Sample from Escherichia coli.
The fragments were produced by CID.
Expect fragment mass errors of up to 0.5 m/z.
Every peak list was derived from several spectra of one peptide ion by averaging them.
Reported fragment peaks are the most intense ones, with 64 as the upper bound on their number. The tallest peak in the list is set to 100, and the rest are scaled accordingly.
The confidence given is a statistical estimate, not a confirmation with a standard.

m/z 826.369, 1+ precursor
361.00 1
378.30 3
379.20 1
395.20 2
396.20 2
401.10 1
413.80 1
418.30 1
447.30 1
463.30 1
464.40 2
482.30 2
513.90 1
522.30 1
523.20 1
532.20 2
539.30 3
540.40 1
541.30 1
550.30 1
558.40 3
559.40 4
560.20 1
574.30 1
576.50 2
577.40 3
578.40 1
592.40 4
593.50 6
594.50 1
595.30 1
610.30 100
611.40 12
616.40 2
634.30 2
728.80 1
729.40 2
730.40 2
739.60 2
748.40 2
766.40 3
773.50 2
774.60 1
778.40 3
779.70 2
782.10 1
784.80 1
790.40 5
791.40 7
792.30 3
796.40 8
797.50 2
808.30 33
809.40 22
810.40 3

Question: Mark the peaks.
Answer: 610.30 -> y6; 634.30 -> b7-H2O; 808.30 -> p-H2O; 611.40 -> y6 isotope

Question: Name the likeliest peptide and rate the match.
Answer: {"SEAGSYGR": "99%"}

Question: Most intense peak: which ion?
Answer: The peak at m/z 610.30 is the ion y6, which here means the last 6 residues (AGSYGR), charge 1+.